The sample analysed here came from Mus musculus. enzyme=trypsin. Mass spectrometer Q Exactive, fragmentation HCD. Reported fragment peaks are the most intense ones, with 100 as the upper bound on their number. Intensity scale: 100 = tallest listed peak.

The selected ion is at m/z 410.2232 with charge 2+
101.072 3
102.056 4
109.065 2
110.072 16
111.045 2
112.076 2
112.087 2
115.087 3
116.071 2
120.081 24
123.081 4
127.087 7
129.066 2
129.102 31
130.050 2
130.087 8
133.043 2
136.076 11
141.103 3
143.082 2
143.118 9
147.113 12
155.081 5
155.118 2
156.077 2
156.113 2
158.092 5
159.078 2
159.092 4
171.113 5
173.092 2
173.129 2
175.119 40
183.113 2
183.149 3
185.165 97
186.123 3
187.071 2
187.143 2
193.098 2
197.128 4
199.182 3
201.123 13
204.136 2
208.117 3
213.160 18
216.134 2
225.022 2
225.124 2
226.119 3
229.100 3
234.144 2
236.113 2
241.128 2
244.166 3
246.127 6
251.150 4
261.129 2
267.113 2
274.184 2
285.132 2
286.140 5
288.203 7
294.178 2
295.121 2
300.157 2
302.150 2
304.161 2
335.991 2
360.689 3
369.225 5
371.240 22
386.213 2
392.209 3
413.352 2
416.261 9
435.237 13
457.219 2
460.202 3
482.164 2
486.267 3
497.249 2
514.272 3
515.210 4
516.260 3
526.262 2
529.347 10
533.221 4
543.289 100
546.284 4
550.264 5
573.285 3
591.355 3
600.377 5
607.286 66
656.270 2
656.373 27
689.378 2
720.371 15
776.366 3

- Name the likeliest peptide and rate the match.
  * VLGDLM[Oxidation]R (prob. 98%)

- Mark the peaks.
  175.119	y1
435.237	y3
550.264	y4
607.286	y5
720.371	y6
360.689	y6²⁺
213.160	b2
158.092	y1-NH3
371.240	y3-CH4SO
486.267	y4-CH4SO
543.289	y5-CH4SO
656.373	y6-CH4SO
185.165	a2
286.140	internal LGD
112.087	immonium R-NH3

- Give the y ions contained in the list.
  y1, y3, y4, y5 and y6.

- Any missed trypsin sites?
  Count: 0.

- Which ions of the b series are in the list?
  b2.